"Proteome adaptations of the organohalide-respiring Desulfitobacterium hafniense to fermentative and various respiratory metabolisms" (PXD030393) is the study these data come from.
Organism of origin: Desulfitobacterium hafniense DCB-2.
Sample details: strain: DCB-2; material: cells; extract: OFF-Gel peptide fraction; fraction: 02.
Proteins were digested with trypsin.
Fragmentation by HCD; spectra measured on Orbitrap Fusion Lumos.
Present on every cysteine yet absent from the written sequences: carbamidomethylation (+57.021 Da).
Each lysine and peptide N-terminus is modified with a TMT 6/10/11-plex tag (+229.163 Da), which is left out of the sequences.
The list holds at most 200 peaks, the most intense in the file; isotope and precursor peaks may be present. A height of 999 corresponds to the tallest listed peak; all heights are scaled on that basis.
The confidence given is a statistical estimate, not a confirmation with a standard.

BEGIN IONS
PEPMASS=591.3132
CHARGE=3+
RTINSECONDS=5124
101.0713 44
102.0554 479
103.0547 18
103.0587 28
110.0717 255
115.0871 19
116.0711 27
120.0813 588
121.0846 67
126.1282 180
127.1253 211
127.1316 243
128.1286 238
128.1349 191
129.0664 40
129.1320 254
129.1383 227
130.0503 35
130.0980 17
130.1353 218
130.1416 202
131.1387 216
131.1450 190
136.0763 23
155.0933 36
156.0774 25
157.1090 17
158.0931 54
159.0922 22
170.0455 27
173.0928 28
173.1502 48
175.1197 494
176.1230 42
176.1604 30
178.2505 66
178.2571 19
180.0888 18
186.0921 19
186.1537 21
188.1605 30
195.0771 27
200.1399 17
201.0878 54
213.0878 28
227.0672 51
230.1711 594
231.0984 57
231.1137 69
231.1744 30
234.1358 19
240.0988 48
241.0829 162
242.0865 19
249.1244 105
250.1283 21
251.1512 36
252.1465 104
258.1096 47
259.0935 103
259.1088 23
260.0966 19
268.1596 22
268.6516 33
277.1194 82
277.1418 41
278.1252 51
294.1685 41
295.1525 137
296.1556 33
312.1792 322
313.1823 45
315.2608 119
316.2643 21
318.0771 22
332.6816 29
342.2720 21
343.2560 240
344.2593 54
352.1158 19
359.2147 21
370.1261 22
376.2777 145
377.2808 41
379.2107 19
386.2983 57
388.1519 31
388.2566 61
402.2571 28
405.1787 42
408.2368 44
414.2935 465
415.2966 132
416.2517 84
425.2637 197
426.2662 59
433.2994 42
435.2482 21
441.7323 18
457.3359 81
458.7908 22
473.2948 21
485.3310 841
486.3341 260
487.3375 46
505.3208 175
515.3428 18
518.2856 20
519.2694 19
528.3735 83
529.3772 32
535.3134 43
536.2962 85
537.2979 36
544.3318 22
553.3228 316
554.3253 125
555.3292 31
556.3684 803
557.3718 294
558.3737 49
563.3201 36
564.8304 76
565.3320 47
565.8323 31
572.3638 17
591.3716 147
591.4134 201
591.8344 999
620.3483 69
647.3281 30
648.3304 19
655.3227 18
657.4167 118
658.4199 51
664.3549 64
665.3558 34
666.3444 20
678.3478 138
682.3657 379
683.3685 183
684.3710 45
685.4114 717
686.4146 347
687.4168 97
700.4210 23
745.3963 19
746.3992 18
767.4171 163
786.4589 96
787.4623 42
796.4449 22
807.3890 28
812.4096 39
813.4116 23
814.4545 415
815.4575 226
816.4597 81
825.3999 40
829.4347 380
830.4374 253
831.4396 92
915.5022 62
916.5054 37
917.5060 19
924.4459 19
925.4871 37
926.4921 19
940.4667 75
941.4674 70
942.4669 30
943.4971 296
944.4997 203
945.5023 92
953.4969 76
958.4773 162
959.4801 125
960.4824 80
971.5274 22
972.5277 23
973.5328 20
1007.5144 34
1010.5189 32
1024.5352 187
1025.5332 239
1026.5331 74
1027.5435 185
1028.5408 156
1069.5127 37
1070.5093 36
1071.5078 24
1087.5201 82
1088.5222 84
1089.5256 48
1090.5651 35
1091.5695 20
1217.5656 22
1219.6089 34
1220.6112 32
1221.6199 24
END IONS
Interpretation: IAAAEEEFEQIHR - near certain, 99%
PTMs: only the fixed ones | Elemental formula: C75[13C]4H123N20[15N]O25 | Theoretical neutral mass: 1770.9104 Da | Precursor error: +4.2 ppm | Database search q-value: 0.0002 | From protein: Aminotransferase class V (Dhaf_2388, B8FTI3) | Protein positions: 10-22 | Measured neutral mass: 1770.918 Da
Peaks accounted for:
- 485.3310: b3
- 556.3684: b4
- 685.4114: b5
- 230.1711: whole tag
- 120.0813: immonium F
- 175.1197: y1
- 102.0554: immonium E
- 414.2935: b2
- 814.4545: b6
- 829.4347: y6
- 682.3657: y5
- 686.4146: b5 iso1
- 312.1792: y2
- 553.3228: y4
- 943.4971: b7
- 557.3718: b4 iso1
- 486.3341: b3 iso1
- 110.0717: immonium H
- 129.1320: tag reporter
- 830.4374: y6 iso1
- 127.1316: tag reporter
- 343.2560: b1
- 128.1286: tag reporter
- 129.1383: tag reporter
- 815.4575: b6 iso1
- 130.1353: tag reporter
- 131.1387: tag reporter
- 127.1253: tag reporter
- 944.4997: b7 iso1
- 130.1416: tag reporter
- 425.2637: y3
- 128.1349: tag reporter
- 131.1450: tag reporter
- 683.3685: y5 iso1
- 126.1282: tag reporter
- 958.4773: y7
- 241.0829: internal EE-H2O
- 295.1525: y2-NH3
- 415.2966: b2 iso1
- 554.3253: y4 iso1
- 959.4801: y7 iso1
- 315.2608: a1
- 657.4167: a5
- 249.1244: internal EF-CO
- 259.0935: internal EE
- 687.4168: b5 iso2
- 786.4589: a6
- 945.5023: b7 iso2
- 831.4396: y6 iso2
- 536.2962: y4-NH3
- 1088.5222: y8 iso1
- 528.3735: a4
- 277.1194: internal EF
- 1087.5201: y8
- 457.3359: a3
- 816.4597: b6 iso2
- 960.4824: y7 iso2
- 940.4667: y7-H2O
- 941.4674: y7-H2O iso1
- 121.0846: immonium F iso1
- 664.3549: y5-H2O
- 915.5022: a7
- 426.2662: y3 iso1
- 386.2983: a2
- 231.0984: internal EE-CO
- 344.2593: b1 iso1
- 201.0878: internal AE
- 158.0931: y1-NH3
- 658.4199: a5 iso1
- 558.3737: b4 iso2
- 240.0988: internal EQ-H2O
- 1089.5256: y8 iso2
- 258.1096: internal EQ
- 487.3375: b3 iso2
- 684.3710: y5 iso2
- 313.1823: y2 iso1
- 408.2368: y3-NH3
- 101.0713: immonium Q
- 535.3134: y4-H2O
- 787.4623: a6 iso1
- 176.1230: y1 iso1
- 405.1787: internal FEQ
- 294.1685: y2-H2O
- 812.4096: y6-NH3
- 916.5054: a7 iso1
- 1069.5127: y8-H2O
- 925.4871: b7-H2O
- 251.1512: internal IH
- 537.2979: y4-NH3 iso1
- 1070.5093: y8-H2O iso1
- 1090.5651: b8
- 665.3558: y5-H2O iso1
- 1219.6089: b9
- 268.6516: y4-NH3^2
- 296.1556: y2-NH3 iso1
- 529.3772: a4 iso1
- 1220.6112: b9 iso1
- 555.3292: y4 iso2
- 942.4669: y7-H2O iso2
- 231.1744: whole tag iso1
- 332.6816: y5-H2O^2
- 173.0928: internal AE-CO
- 103.0587: immonium E iso1
- 1221.6199: b9 iso2
- 1071.5078: y8-H2O iso2
- 813.4116: y6-NH3 iso1
- 259.1088: internal EF-H2O
- 796.4449: b6-H2O
- 250.1283: internal EF-CO iso1
- 316.2643: a1 iso1
- 1091.5695: b8 iso1
- 917.5060: a7 iso2
- 926.4921: b7-H2O iso1
- 379.2107: internal QIH
- 242.0865: internal EE-H2O iso1
- 260.0966: internal EE iso1
- 157.1090: y1-H2O